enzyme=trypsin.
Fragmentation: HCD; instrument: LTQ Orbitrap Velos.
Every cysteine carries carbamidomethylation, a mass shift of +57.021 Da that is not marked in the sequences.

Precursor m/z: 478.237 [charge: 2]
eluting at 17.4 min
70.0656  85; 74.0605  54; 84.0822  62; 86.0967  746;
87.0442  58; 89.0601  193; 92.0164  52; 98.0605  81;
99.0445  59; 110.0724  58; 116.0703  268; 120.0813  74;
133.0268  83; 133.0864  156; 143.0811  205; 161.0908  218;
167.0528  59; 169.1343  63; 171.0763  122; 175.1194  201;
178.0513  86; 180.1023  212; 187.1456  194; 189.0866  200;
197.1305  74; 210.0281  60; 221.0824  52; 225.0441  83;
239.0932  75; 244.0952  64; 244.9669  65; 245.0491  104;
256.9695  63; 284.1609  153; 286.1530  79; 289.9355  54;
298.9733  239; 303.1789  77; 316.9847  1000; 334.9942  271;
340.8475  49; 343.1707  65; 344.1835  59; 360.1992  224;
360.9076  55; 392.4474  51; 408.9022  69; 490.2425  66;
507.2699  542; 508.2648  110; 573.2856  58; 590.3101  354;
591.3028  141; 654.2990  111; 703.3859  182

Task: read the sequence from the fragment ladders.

The 2+ precursor at m/z 478.237 corresponds to a neutral mass of 954.459 Da.

For the y series, read from the C-terminus and start from water plus a proton (19.018):
y1 175.1194: +156.1016 = R
y2 303.1789: +128.0595 = Q
y3 360.1992: +57.0203 = G
y4 507.2699: +147.0707 = F
y5 654.2990: +147.0291 = M(+15.99)
Final y -> MH+: 301.17 = residues left unassigned

What the steps support is (301.17 Da)M[Oxidation]FGQR; they leave the rest open.

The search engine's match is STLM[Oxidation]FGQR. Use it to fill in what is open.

Gap 301.17 -> STL (301.164)
The whole peptide comes to 954.459 Da, against 954.459 measured.

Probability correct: 99%
Explained peaks: 175.1194 y1 +R; 303.1789 y2 +Q; 360.1992 y3 +G; 507.2699 y4 +F; 654.2990 y5 +M[Oxidation]; 189.0866 b2 +ST; 286.1530 y2-NH3; 343.1707 y3-NH3; 490.2425 y4-NH3; 703.3859 y6-CH4SO; 171.0763 b2-H2O; 284.1609 b3-H2O; 161.0908 a2; 74.0605 imm. T; 86.0967 imm. L/I; 120.0813 imm. F